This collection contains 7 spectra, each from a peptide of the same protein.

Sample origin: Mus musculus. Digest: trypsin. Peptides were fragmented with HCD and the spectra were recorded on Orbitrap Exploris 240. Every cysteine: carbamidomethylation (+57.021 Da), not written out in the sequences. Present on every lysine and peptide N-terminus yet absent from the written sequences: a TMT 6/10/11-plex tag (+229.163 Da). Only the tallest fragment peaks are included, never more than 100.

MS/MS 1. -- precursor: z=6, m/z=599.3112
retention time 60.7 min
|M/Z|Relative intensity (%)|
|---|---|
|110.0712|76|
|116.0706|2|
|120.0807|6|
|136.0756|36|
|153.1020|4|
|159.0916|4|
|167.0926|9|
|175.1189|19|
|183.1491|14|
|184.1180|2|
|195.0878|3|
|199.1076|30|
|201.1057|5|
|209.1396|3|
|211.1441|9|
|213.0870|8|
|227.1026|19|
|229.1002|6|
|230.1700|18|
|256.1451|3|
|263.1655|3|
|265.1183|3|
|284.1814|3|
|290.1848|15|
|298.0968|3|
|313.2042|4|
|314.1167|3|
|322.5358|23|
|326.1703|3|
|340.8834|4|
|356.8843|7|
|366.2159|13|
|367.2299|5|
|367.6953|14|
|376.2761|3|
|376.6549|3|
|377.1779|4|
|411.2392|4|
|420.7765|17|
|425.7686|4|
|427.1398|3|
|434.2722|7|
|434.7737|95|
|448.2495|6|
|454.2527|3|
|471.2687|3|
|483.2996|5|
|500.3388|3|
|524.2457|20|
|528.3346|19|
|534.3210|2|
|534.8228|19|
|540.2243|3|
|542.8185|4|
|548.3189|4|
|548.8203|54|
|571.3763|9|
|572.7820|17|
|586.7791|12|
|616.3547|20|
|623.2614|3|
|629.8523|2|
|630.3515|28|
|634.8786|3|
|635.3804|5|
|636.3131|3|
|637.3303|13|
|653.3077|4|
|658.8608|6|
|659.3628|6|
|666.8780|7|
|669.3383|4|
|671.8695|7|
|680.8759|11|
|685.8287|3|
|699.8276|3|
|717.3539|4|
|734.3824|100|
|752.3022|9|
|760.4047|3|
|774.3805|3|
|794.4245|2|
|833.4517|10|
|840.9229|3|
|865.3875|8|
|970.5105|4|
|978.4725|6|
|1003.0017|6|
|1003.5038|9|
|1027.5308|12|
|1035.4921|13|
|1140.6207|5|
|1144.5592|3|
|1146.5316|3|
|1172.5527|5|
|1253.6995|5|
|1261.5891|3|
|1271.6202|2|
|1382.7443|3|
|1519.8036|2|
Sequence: HGSKPMYTPEPDICHELLGHVPLFSDR (prob. 0.99)
Ions assigned: y1 at 175.12, y3 at 377.18, y4 at 524.25, y5 at 637.33, y6 at 734.38, y6 2+ at 367.70, y7 at 833.45, y8 at 970.51, y9 at 1027.53, y10 at 1140.62, y11 at 1253.70, y12 at 1382.74, y13 at 1519.80, y13 2+ at 760.40, y17 2+ at 1003.00, b1 at 367.23, b1 2+ at 184.12, b3 2+ at 256.15, b4 2+ at 434.77, b4 3+ at 290.18, b5 2+ at 483.30, b5 3+ at 322.54, b6 2+ at 548.82, b6 3+ at 366.22, b7 2+ at 630.35, b8 2+ at 680.88, b8 3+ at 454.25, y6-NH3 at 717.35, b4-H2O 2+ at 425.77, b8-H2O 2+ at 671.87, int(GH-CO) at 167.09, int(PL-CO) at 183.15, int(GH) at 195.09, int(TP) at 199.11, int(PM-CO) at 201.11, int(PL) at 211.14, int(PD) at 213.09, int(PE) at 227.10, int(PM) at 229.10, int(YT) at 265.12, int(CH) at 298.10, int(PDI) at 326.17, int(CHE) at 427.14, int(ICHE) at 540.22, int(PDICH) at 623.26, int(PDICHE) at 752.30, immonium H at 110.07, immonium F at 120.08, immonium Y at 136.08, tag ion at 230.17, y17 2+ iso1 at 1003.50

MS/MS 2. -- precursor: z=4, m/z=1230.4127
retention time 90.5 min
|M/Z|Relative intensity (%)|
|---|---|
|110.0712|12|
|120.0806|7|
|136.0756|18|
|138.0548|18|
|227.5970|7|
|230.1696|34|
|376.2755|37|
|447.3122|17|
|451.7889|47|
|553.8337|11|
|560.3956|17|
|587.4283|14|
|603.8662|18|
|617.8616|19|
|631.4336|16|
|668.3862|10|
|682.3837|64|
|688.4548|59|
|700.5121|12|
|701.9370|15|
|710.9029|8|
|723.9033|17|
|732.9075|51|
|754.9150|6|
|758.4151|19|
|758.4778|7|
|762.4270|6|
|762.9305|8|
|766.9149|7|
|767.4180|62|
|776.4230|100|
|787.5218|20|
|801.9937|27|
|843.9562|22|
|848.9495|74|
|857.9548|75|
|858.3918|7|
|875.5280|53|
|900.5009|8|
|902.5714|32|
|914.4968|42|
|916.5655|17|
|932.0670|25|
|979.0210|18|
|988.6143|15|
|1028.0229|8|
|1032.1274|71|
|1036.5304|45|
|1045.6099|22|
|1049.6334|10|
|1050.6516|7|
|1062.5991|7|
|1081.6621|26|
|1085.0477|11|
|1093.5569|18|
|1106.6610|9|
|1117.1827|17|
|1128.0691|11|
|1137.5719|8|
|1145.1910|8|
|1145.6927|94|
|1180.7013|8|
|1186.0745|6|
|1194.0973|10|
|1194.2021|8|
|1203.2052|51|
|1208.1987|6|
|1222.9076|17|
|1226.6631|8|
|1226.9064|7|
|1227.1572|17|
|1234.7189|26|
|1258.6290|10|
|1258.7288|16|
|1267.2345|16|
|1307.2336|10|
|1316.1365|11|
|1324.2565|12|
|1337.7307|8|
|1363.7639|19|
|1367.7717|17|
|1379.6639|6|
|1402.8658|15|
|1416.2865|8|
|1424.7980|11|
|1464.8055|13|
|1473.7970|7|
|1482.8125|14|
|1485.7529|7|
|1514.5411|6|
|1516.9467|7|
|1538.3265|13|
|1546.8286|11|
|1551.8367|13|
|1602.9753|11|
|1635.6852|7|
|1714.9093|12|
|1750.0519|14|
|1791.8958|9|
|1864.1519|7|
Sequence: KLSDFGQETSYIEDNSNQNGAVSLIFSLKEEVGALAK (prob. 0.99)
Ions assigned: y1 at 376.28, y2 at 447.31, y3 at 560.40, y4 at 631.43, y5 at 688.45, y6 at 787.52, y7 at 916.57, y8 at 1045.61, y9 at 1402.87, y9 2+ at 701.94, y10 2+ at 758.48, y11 at 1602.98, y11 2+ at 801.99, y12 at 1750.05, y12 2+ at 875.53, y13 2+ at 932.07, y14 2+ at 988.61, y15 2+ at 1032.13, y16 2+ at 1081.66, y17 2+ at 1117.18, y18 2+ at 1145.69, b1 at 587.43, b2 at 700.51, b4 at 902.57, b4 2+ at 451.79, b5 at 1049.63, b6 at 1106.66, b6 2+ at 553.83, b7 at 1234.72, b7 2+ at 617.86, b8 at 1363.76, b8 2+ at 682.38, b9 at 1464.81, b9 2+ at 732.91, b10 at 1551.84, b10 2+ at 776.42, b11 at 1714.91, b11 2+ at 857.95, b12 2+ at 914.50, b13 2+ at 979.02, b14 2+ at 1036.53, b15 2+ at 1093.56, b17 2+ at 1194.10, y19-NH3 2+ at 1194.20, b9-H2O 2+ at 723.90, b10-H2O 2+ at 767.42, b11-H2O 2+ at 848.95, b14-NH3 2+ at 1028.02, b15-NH3 2+ at 1085.05, b16-H2O 2+ at 1128.07, immonium F at 120.08, immonium Y at 136.08, tag ion at 230.17

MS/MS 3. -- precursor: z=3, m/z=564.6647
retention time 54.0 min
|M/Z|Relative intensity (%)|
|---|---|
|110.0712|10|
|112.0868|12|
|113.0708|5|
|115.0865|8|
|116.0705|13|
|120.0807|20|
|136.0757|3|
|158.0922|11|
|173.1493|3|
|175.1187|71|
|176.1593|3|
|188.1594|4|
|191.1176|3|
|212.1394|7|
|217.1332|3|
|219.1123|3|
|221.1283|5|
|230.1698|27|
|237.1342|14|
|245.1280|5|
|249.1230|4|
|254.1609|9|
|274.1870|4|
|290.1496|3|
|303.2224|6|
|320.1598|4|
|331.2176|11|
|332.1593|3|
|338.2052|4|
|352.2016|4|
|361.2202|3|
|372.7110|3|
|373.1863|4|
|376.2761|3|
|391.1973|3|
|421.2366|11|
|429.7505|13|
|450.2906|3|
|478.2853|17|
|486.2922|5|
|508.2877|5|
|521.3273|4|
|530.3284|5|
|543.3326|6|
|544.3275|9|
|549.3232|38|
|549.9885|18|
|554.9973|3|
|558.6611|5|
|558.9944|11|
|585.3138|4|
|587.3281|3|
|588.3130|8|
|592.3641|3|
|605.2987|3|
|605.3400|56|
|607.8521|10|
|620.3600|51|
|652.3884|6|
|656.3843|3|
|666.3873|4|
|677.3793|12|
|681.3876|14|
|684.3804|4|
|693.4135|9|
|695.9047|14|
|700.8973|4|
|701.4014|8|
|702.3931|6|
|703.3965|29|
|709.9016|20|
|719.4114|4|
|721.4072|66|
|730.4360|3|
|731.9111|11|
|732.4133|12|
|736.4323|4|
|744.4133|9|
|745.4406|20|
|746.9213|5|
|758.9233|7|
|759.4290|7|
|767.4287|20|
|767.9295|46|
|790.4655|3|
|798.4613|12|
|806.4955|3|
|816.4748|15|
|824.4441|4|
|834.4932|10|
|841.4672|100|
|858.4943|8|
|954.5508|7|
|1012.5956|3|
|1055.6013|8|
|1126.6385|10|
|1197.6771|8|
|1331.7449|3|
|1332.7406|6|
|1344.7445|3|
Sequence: TFAATIPRPFSVR (prob. 0.99)
Ions assigned: y1 at 175.12, y2 at 274.19, y3 at 361.22, y4 at 508.29, y5 at 605.34, y7 at 858.49, y7 2+ at 429.75, y8 2+ at 486.29, y11 2+ at 607.85, y12 2+ at 681.39, b1 at 331.22, b2 at 478.29, b3 at 549.32, b4 at 620.36, b5 at 721.41, b6 at 834.49, b8 2+ at 544.33, b10 2+ at 666.39, b11 2+ at 709.90, y1-NH3 at 158.09, y5-H2O at 587.33, y5-NH3 at 588.31, y6-NH3 at 744.41, y6-NH3 2+ at 372.71, y7-NH3 at 841.47, y7-NH3 2+ at 421.24, y8-NH3 at 954.55, y9-NH3 at 1055.60, y10-NH3 at 1126.64, y11-NH3 at 1197.68, y12-NH3 at 1344.74, b5-H2O at 703.40, b6-H2O at 816.47, b11-H2O 2+ at 700.90, a1 at 303.22, a2 at 450.29, a3 at 521.33, a4 at 592.36, a5 at 693.41, a6 at 806.50, parent-H2O 3+ at 558.66, parent-NH3 3+ at 558.99, int(FA-CO) at 191.12, int(PF-CO) at 217.13, int(FA) at 219.11, int(PF) at 245.13, int(PR) at 254.16, int(FAA) at 290.15, int(PFS) at 332.16, int(FAAT) at 391.20, int(PRPFS) at 585.31, int(PRPFSV) at 684.38, immonium R-NH3 at 112.09, immonium F at 120.08, tag ion at 230.17

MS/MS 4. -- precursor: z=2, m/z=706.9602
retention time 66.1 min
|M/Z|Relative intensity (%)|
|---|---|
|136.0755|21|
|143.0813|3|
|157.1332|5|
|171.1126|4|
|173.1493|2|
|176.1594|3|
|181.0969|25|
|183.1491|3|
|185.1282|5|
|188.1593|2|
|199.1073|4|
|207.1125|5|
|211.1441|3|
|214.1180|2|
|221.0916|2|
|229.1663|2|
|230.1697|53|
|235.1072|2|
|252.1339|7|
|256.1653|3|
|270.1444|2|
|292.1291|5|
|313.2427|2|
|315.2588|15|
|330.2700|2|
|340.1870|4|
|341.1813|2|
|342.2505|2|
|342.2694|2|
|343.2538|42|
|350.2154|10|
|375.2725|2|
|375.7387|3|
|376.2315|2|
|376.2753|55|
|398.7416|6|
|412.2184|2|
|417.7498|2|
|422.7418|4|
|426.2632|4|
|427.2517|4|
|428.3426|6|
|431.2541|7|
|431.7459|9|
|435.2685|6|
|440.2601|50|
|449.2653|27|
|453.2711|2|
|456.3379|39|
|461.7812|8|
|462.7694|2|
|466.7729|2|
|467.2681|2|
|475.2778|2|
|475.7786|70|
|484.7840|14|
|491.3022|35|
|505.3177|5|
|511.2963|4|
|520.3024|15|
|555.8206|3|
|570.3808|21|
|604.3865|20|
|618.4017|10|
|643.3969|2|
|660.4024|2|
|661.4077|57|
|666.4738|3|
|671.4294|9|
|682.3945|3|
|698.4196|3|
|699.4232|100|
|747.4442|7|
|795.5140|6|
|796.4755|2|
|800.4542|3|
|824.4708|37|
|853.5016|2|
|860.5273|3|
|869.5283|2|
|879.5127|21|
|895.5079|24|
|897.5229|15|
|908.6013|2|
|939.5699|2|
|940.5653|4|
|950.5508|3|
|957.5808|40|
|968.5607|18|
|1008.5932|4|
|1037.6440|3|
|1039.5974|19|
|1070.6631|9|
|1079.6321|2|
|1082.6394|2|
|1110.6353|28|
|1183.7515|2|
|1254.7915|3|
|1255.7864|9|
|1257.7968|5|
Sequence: LLPLELEK (prob. 0.99)
Ions assigned: y1 at 376.28, y2 at 505.32, y3 at 618.40, y4 at 747.44, y5 at 860.53, y6 at 957.58, y7 at 1070.66, b1 at 343.25, b2 at 456.34, b4 at 666.47, b5 at 795.51, b6 at 908.60, b7 at 1037.64, y6-H2O at 939.57, a1 at 315.26, a2 at 428.34, int(PLE) at 340.19, int(LPLE) at 453.27, tag ion at 230.17

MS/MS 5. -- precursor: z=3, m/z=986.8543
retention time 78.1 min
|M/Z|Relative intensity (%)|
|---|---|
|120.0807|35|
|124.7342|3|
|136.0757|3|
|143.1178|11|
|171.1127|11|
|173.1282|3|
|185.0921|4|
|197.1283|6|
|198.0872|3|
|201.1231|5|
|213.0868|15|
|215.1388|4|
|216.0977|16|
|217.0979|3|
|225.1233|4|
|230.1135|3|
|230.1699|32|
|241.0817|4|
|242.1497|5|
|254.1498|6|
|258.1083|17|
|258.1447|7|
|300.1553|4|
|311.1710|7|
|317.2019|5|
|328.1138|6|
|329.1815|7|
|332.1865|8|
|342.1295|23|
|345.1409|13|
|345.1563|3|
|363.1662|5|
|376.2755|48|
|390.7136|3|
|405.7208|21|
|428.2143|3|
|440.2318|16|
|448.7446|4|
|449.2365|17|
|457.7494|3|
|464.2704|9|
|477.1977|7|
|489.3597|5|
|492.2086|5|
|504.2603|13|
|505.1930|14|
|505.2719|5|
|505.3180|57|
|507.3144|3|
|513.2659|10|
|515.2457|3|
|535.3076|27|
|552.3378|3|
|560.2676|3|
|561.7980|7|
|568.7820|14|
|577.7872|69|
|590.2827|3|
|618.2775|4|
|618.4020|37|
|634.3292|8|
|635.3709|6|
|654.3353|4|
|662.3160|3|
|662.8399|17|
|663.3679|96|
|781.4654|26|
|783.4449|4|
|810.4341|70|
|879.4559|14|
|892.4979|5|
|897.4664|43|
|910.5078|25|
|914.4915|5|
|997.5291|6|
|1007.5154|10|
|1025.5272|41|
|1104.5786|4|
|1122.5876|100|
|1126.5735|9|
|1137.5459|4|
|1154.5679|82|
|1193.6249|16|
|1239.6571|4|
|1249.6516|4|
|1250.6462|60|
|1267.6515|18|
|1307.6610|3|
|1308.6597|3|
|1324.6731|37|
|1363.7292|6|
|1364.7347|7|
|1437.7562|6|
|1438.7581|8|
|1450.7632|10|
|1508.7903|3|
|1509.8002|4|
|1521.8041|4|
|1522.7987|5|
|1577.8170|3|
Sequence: SFAQFSQEIGLASLGAPDEYIEK (prob. 0.99)
Ions assigned: y1 at 376.28, y2 at 505.32, y3 at 618.40, y4 at 781.47, y5 at 910.51, y6 2+ at 513.27, y7 at 1122.59, y7 2+ at 561.80, y8 at 1193.62, y9 at 1250.65, y10 at 1363.73, y11 at 1450.76, y12 at 1521.80, b1 at 317.20, b2 at 464.27, b3 at 535.31, b4 at 663.37, b5 at 810.43, b6 at 897.47, b7 at 1025.53, b8 at 1154.57, b9 at 1267.65, b10 at 1324.67, b11 at 1437.76, b12 at 1508.79, y5-H2O at 892.50, y6-H2O 2+ at 504.26, y7-H2O at 1104.58, b6-H2O at 879.46, b7-H2O at 1007.52, b8-NH3 at 1137.55, b9-H2O at 1249.65, b13-H2O at 1577.82, a3 at 507.31, a4 at 635.37, a7 at 997.53, a8 at 1126.57, a9 at 1239.66, int(IG-CO) at 143.12, int(IG) at 171.11, int(SL-CO) at 173.13, int(PD-CO) at 185.09, int(SQ-H2O) at 198.09, int(SL) at 201.12, int(PD) at 213.09, int(SQ) at 216.10, int(QE-CO) at 230.11, int(GLA) at 242.15, int(QE) at 258.11, int(SLG) at 258.14, int(EIG) at 300.16, int(GLAS) at 329.18, int(PDE) at 342.13, int(SQE) at 345.14, int(QFS-H2O) at 345.16, int(QFS) at 363.17, int(QEIG) at 428.21, int(FSQE) at 492.21, int(PDEY) at 505.19, int(PDEYI) at 618.28, immonium F at 120.08, immonium Y at 136.08, tag ion at 230.17, y10 iso1 at 1364.73, b11 iso1 at 1438.76, b12 iso1 at 1509.80, y12 iso1 at 1522.80

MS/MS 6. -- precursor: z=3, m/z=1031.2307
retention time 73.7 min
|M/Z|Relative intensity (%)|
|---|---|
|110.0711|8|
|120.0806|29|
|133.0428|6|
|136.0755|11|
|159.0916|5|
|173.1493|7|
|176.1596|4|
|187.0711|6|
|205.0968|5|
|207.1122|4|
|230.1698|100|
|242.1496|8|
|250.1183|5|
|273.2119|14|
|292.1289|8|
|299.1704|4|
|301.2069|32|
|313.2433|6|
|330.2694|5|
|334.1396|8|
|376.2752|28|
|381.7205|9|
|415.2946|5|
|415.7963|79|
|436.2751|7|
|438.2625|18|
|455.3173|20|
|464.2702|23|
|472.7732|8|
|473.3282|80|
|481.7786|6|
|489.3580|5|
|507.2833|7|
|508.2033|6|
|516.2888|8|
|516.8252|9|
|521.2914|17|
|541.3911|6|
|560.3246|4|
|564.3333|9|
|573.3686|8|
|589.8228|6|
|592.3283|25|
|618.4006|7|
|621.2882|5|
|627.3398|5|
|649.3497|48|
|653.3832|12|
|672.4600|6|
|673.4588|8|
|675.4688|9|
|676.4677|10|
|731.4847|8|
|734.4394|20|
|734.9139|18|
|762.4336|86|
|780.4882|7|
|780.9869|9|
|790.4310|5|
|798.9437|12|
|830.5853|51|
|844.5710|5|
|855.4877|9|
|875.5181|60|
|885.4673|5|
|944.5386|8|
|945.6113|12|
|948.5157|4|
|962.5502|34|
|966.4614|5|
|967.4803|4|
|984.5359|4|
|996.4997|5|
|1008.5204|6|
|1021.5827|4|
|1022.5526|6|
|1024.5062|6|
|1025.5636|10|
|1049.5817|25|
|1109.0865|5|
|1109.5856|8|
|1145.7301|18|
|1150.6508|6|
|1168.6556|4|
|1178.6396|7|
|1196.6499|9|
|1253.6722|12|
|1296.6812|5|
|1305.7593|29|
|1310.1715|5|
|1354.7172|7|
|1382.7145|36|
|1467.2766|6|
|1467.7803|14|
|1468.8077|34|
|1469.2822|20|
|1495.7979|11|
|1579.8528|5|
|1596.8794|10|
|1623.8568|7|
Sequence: AYGAGLLSSFGELQYCLSDKPK (prob. 0.99)
Ions assigned: y1 at 376.28, y2 at 473.33, y3 at 830.59, y3 2+ at 415.80, y4 at 945.61, y5 2+ at 516.83, y6 at 1145.73, y6 2+ at 573.37, y7 at 1305.76, y7 2+ at 653.38, y8 2+ at 734.91, y9 at 1596.88, y9 2+ at 798.94, y10 2+ at 855.49, y12 2+ at 948.52, y15 2+ at 1109.09, b1 at 301.21, b2 at 464.27, b3 at 521.29, b4 at 592.33, b5 at 649.35, b6 at 762.43, b7 at 875.52, b8 at 962.55, b9 at 1049.58, b10 at 1196.65, b11 at 1253.67, b12 at 1382.71, b13 at 1495.80, b14 at 1623.86, b20 2+ at 1310.17, y2-H2O at 455.32, y9-NH3 at 1579.85, y9-NH3 2+ at 790.43, b8-H2O at 944.54, b10-H2O at 1178.64, a1 at 273.21, a2 at 436.28, a4 at 564.33, a6 at 734.44, a9 at 1021.58, a10 at 1168.66, a12 at 1354.72, int(GE) at 187.07, int(FG) at 205.10, int(LQ) at 242.15, int(QY) at 292.13, int(GAGL) at 299.17, int(FGE) at 334.14, int(SDK) at 560.32, immonium F at 120.08, immonium C(cam) at 133.04, immonium Y at 136.08, tag ion at 230.17, y15 2+ iso1 at 1109.59

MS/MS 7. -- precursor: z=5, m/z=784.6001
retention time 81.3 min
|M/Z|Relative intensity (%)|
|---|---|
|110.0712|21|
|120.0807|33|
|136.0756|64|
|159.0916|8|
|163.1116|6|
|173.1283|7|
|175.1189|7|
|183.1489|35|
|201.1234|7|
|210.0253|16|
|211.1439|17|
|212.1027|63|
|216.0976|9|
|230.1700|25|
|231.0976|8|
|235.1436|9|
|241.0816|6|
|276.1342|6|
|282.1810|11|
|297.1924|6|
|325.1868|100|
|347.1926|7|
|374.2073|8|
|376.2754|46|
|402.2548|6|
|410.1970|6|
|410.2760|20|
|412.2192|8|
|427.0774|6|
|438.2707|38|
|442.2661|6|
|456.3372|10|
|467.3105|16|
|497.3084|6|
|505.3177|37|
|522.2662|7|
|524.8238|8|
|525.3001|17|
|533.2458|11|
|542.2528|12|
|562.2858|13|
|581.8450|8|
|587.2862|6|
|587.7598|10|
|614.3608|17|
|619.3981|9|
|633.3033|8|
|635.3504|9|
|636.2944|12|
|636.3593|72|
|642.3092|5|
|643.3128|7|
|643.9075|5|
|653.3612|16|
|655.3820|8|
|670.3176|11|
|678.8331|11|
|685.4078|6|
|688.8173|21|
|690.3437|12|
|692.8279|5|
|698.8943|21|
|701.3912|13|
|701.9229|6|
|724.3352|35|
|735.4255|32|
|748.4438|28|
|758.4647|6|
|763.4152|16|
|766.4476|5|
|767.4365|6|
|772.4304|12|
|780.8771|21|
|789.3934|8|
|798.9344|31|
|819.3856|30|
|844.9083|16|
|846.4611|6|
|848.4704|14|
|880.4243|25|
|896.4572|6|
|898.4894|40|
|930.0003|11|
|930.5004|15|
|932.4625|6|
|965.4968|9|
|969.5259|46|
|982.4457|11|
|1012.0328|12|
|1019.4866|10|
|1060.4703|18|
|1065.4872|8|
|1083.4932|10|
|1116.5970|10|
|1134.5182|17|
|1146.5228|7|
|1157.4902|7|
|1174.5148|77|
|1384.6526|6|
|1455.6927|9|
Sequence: TACQEYTVTEFQPLYYVAESFNDAKEK (prob. 0.99)
Ions assigned: y1 at 376.28, y2 at 505.32, y4 2+ at 467.31, y5 2+ at 524.82, y6 2+ at 581.85, y7 2+ at 655.38, y8 2+ at 698.89, y9 2+ at 763.42, y10 2+ at 798.93, y11 2+ at 848.47, y12 2+ at 930.00, y15 2+ at 1116.60, b2 at 402.25, b3 at 562.29, b4 at 690.34, b5 at 819.39, b6 at 982.45, b7 at 1083.49, b7-H2O at 1065.49, int(PLY) at 374.21, immonium F at 120.08, immonium Y at 136.08, tag ion at 230.17, y12 2+ iso1 at 930.50

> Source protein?
Phenylalanine-4-hydroxylase (Pah, P16331).

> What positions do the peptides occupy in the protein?
KLSDFGQETSYIEDNSNQNGAVSLIFSLKEEVGALAK (14-50), HGSKPMYTPEPDICHELLGHVPLFSDR (271-297), SFAQFSQEIGLASLGAPDEYIEK (298-320), AYGAGLLSSFGELQYCLSDKPK (342-363), LLPLELEK (364-371), TACQEYTVTEFQPLYYVAESFNDAKEK (372-398), TFAATIPRPFSVR (401-413).

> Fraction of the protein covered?
They account for 157 of the protein's 453 residues (35%).